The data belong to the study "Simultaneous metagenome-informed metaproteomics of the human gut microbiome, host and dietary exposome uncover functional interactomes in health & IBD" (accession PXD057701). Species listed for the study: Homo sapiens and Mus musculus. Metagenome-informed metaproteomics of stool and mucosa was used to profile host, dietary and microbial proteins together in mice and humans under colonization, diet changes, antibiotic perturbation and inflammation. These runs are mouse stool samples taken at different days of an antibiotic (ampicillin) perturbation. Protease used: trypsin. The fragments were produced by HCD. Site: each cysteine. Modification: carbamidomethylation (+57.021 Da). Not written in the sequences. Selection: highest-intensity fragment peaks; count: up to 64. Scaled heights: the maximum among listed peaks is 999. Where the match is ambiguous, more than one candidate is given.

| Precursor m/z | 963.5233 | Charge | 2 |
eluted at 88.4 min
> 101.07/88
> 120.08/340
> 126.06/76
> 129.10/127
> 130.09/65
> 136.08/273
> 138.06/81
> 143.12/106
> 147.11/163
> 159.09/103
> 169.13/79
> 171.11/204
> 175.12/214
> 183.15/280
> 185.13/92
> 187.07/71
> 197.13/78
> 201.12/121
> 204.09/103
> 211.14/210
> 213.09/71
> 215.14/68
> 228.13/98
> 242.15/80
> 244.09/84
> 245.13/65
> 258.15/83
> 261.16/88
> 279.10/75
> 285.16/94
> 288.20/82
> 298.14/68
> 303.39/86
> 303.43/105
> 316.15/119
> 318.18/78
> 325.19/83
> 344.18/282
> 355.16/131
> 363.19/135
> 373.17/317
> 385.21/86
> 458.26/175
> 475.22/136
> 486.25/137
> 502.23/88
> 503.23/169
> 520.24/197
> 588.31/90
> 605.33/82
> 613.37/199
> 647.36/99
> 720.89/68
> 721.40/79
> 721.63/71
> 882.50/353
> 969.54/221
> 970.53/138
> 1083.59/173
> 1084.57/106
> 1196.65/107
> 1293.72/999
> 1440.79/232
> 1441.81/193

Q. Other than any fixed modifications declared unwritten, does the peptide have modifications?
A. No, none.

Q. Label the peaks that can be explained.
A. imm F at 120.08, a_2 at 143.12, b_2 at 171.11, y_1 at 175.12, int. PL-CO at 183.15, int. LS at 201.12, int. PL at 211.14, int. LN at 228.13, int. FP at 245.13, b_3 at 258.15, int. IF at 261.16, y_2 at 288.20, int. LSD-H2O at 298.14, int. LSD at 316.15, int. PLN at 325.19, b_4-H2O at 355.16, b_4 at 373.17, a_5 at 458.26, b_5 at 486.25, y_5 at 613.37, y_12²⁺ at 647.36, y_13²⁺ at 720.89, y_13²⁺ iso1 at 721.40, y_8 at 882.50, y_9 at 969.54, y_10 at 1083.59, y_11 at 1196.65, y_12 at 1293.72, y_13 at 1440.79

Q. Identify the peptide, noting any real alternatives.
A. GLSDIFPLNSPATPEVIR
Estimated confidence: 0.99
Next best: none